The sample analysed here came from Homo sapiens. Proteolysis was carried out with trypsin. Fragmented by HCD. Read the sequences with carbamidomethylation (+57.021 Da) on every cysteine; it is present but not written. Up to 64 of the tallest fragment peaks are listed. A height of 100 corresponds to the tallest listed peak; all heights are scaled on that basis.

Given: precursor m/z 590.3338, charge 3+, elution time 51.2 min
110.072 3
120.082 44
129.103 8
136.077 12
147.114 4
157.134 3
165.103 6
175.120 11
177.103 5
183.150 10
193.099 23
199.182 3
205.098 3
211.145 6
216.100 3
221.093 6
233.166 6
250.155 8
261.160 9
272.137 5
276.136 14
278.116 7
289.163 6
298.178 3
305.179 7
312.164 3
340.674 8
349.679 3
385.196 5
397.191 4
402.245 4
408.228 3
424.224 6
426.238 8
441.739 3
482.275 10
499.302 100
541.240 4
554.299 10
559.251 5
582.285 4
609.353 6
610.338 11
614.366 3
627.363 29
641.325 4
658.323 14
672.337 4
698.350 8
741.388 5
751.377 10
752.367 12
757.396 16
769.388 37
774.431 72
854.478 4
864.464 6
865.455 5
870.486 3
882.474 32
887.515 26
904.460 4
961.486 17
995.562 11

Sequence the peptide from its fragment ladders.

The precursor ion (m/z 590.3338, charge 3+) has a neutral mass of 1767.980 Da.

Starting from water plus a proton (19.018), the y series reads from the C-terminus:
y1 175.120: +156.102 = R
y2 289.163: +114.043 = N
y3 402.245: +113.082 = L/I
y4 499.302: +97.057 = P
y5 627.363: +128.061 = Q
y6 774.431: +147.068 = F
y7 887.515: +113.084 = L/I
From: last y ion; to: whole peptide (MH+); difference: 881.47 = an open gap

Reading from the N-terminal end, the b series starts at a proton (1.007):
b2 211.145: +210.138 = a gap that may be L/I + P (this step gives no order)
b3 298.178: +87.033 = S
b4 426.238: +128.060 = Q
b5 554.299: +128.061 = Q
b6 641.325: +87.026 = S
b7 698.350: +57.025 = G
b8 769.388: +71.038 = A
b9 882.474: +113.086 = L/I
b10 995.562: +113.088 = L/I

Sequence with mass gaps: (210.138 Da)SQQSGALLFQPLNR. Read L as L or I.

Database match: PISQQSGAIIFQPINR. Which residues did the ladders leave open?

The gap of 210.138 is PI, calculated 210.137.
Total: 1767.963 Da calculated, 1767.980 Da from the precursor.

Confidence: 99%
Peak identities: {"120.082": "imm F", "175.120": "y1", "183.150": "a2", "211.145": "b2", "216.100": "SQ internal", "233.166": "IF-CO internal", "250.155": "y4 2+", "261.160": "IF internal", "272.137": "y2-NH3", "276.136": "FQ internal", "289.163": "y2", "298.178": "b3", "402.245": "y3", "408.228": "b4-H2O", "426.238": "b4", "482.275": "y4-NH3", "499.302": "y4", "554.299": "b5", "610.338": "y5-NH3", "627.363": "y5", "641.325": "b6", "698.350": "b7", "751.377": "b8-H2O", "752.367": "b8-NH3", "769.388": "b8", "774.431": "y6", "854.478": "a9", "864.464": "b9-H2O", "865.455": "b9-NH3", "870.486": "y7-NH3", "882.474": "b9", "887.515": "y7", "995.562": "b10"}